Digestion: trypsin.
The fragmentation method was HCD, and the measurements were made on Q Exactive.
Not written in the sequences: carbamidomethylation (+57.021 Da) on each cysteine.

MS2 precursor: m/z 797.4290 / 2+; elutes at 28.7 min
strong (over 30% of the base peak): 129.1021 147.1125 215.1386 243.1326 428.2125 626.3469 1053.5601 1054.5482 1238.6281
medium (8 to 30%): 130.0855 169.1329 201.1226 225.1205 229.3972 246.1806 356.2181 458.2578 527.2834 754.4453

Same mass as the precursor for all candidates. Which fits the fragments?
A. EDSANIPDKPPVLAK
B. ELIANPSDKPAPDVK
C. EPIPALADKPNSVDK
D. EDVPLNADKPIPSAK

B fits best. Matching the b and y ions to the spectrum gives 1 for A, 10 for B, 1 for C and 1 for D.

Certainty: secure
Fragment matches:
mz,ion
129.1021,y1-H2O
130.0855,y1-NH3
147.1125,y1
215.1386,a2
225.1205,b2-H2O
243.1326,b2
246.1806,y2
356.2181,b3
428.2125,int(PSDK)
458.2578,y4
527.2834,y10²⁺
626.3469,y6
754.4453,y7
1053.5601,y10
1238.6281,y12